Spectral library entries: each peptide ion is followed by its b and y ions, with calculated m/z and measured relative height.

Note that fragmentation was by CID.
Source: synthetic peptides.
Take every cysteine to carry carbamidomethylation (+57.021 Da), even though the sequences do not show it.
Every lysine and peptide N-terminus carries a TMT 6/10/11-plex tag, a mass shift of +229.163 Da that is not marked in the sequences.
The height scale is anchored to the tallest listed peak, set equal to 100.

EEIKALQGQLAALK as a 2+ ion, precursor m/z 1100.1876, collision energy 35
359.2128|9 (b1)
376.2757|53 (y1)
488.2554|30 (b2)
489.3598|51 (y2)
560.3969|49 (y3)
601.3395|16 (b3)
631.4340|43 (y4)
635.8922|8 (b7^2+)
664.4030|5 (b8^2+)
728.4322|34 (b9^2+)
744.5181|31 (y5)
784.9742|36 (b10^2+)
800.0215|15 (y11^2+)
820.4928|55 (b11^2+)
856.0114|54 (b12^2+)
856.5635|100 (y12^2+)
872.5767|13 (y6)
912.5534|36 (b13^2+)
921.0848|78 (y13^2+)
929.5981|85 (y7)
958.5974|92 (b4)
1029.6345|72 (b5)
1057.6567|49 (y8)
1142.7185|68 (b6)
1170.7407|48 (y9)
1241.7778|67 (y10)
1270.7771|80 (b7)
1327.7986|18 (b8)
1455.8572|45 (b9)
1568.9412|40 (b10)
1599.0358|26 (y11)
1639.9783|52 (b11)
1711.0154|45 (b12)
1712.1199|40 (y12)
1824.0995|41 (b13)
1841.1625|9 (y13)

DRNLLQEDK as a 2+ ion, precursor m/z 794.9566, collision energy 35
376.2757|83 (y1)
607.3223|17 (b8^2+)
622.8616|83 (y8^2+)
728.4252|17 (b4)
748.4039|17 (y4)
1213.6375|100 (b8)

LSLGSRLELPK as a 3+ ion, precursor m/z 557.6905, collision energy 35
188.6415|2 (y1^2+)
237.1679|10 (y2^2+)
293.7099|1 (y3^2+)
343.2543|14 (b1)
376.2757|24 (y1)
422.2661|45 (b6^2+)
430.2863|8 (b2)
473.3285|100 (y2)
478.8082|8 (b7^2+)
492.8238|2 (y6^2+)
536.3398|3 (y7^2+)
543.3704|94 (b3)
564.8505|8 (y8^2+)
586.4125|39 (y3)
599.8715|31 (b9^2+)
600.3918|3 (b4)
621.3926|10 (y9^2+)
648.3979|5 (b10^2+)
664.9086|57 (y10^2+)
687.4238|7 (b5)
715.4551|8 (y4)
828.5392|20 (y5)
1085.6516|3 (b8)
1198.7357|4 (b9)

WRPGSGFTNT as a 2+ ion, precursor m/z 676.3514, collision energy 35
407.2321|1 (b5^2+)
416.2495|4 (b1)
435.7428|2 (b6^2+)
509.2770|4 (b7^2+)
559.8008|14 (b8^2+)
572.3506|11 (b2)
616.8223|100 (b9^2+)
626.2780|63 (y6)
726.4249|1 (b4)
780.3522|12 (y8)
870.4783|2 (b6)
936.4534|6 (y9)
1017.5468|5 (b7)
1118.5945|5 (b8)

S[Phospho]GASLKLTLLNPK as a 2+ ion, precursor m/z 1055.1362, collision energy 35
376.2757|42 (y1)
397.1686|6 (b1)
457.7972|3 (y6^2+)
473.3285|100 (y2)
514.3393|6 (y7^2+)
525.2272|4 (b3)
541.8042|2 (b6^2+)
587.3714|43 (y3)
598.3463|2 (b7^2+)
612.2592|2 (b4)
648.8701|1 (b8^2+)
692.9683|8 (y8^2+)
700.4555|26 (y4)
705.4121|5 (b9^2+)
725.3433|4 (b5)
761.9542|4 (b10^2+)
793.0263|6 (y10^2+)
813.5396|22 (y5)
818.9756|8 (b11^2+)
828.5449|27 (y11^2+)
857.0555|88 (y12^2+)
867.5020|59 (b12^2+)
914.5872|26 (y6)
1027.6713|61 (y7)
1082.6011|8 (b6)
1195.6852|15 (b7)
1296.7329|5 (b8)
1384.9292|10 (y8)
1409.8169|6 (b9)
1498.0133|10 (y9)
1522.9010|18 (b10)
1585.0453|5 (y10)
1636.9440|26 (b11)
1656.0824|2 (y11)
1713.1039|10 (y12)
1733.9967|12 (b12)

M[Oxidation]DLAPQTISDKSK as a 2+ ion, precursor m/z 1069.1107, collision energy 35
492.2325|11 (b2)
605.3166|11 (b3)
676.3537|33 (b4)
731.4375|33 (y9^2+)
820.5657|100 (y3)
823.4981|44 (y11^2+)
1022.6246|33 (y5)
1236.7563|11 (y7)
1317.6558|33 (b10)
1461.8677|100 (y9)
1532.9048|22 (y10)
1645.9889|22 (y11)

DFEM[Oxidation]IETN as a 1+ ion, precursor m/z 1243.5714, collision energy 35
345.1971|3 (b1)
492.2656|18 (b2)
621.3082|86 (b3)
768.3436|53 (b4)
881.4276|61 (b5)
899.3815|3 (y7)
1010.4702|100 (b6)
1111.5179|81 (b7)

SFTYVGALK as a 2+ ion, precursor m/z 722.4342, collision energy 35
317.2022|17 (b1)
376.2757|44 (y1)
464.2707|22 (b2)
489.3598|30 (y2)
490.8026|6 (y7^2+)
560.3969|18 (y3)
564.3367|2 (y8^2+)
565.3184|36 (b3)
617.4184|100 (y4)
716.4868|9 (y5)
728.3817|45 (b4)
827.4501|53 (b5)
879.5501|37 (y6)
884.4716|23 (b6)
955.5087|33 (b7)
980.5978|32 (y7)
1068.5928|24 (b8)
1127.6663|19 (y8)